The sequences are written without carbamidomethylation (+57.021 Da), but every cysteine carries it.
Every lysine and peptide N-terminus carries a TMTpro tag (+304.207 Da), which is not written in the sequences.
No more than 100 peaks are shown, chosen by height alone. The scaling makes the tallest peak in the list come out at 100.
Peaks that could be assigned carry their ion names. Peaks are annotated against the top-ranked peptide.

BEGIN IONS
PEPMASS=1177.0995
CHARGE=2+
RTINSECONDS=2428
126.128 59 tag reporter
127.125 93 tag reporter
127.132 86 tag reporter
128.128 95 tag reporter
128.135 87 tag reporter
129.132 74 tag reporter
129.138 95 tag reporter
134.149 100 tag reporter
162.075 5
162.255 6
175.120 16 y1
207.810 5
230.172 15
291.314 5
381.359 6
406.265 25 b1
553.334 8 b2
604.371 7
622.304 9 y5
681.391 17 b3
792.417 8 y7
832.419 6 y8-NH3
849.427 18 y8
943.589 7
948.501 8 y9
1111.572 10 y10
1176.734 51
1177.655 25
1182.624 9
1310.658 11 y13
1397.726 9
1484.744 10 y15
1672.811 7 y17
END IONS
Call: TFQSTSSGAAYVGGICSLSR
Estimated confidence: 0.99
Close rivals: -
Mods: only the fixed ones | Molecular formula: C94[13C]7H162N26[15N]2O34S | Error: +5.9 ppm | Share of listed intensity explained: 85% | Backbone bonds with an ion: 11 of 19 | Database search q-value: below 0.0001 | Order not shown by the fragments: S4-T5, G8-A10, G14-I15, C16-S19

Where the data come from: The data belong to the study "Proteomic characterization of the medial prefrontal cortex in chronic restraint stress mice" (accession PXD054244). Biological source: Mus musculus. Conditions of this sample: material: medial prefrontal cortex. Peptides were produced with trypsin as the protease. The instrument used was Orbitrap Fusion Lumos.